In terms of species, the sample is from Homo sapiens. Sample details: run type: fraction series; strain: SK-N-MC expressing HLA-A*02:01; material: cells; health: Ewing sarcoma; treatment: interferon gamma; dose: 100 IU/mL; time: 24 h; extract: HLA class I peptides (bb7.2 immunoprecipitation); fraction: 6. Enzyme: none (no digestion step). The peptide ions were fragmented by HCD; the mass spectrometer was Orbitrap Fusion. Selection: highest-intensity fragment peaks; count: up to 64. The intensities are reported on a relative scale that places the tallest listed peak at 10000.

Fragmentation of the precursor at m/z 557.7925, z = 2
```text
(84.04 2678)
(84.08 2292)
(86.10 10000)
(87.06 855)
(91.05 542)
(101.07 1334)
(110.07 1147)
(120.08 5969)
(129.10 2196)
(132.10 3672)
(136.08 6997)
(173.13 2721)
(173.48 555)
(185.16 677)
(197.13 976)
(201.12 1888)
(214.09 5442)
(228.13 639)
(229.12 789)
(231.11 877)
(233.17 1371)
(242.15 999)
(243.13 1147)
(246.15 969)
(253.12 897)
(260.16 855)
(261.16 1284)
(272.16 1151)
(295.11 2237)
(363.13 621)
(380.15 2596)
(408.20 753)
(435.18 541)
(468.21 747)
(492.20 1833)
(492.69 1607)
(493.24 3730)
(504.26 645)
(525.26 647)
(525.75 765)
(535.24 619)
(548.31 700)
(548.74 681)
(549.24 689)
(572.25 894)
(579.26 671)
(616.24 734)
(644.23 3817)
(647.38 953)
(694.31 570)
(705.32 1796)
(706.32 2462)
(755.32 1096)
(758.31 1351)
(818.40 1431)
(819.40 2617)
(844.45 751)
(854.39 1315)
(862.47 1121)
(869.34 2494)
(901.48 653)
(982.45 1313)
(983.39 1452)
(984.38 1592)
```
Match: SLAYLVNTYA
Assignment confidence: very high
Modifications: none
Chemical formula: C52H79N11O16
Precursor mass error: -0.2 ppm
Intensity explained: 26%
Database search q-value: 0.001
Taxon: Homo sapiens
Precursor neutral mass: 1113.570 Da
Peaks accounted for:
imm. L/I: 86.10
imm. N: 87.06
imm. Y: 136.08
a2: 173.13
b2: 201.12
y2: 253.12
b3: 272.16
y4: 468.21
b5: 548.31
b6: 647.38
b8-H2O: 844.45
b8: 862.47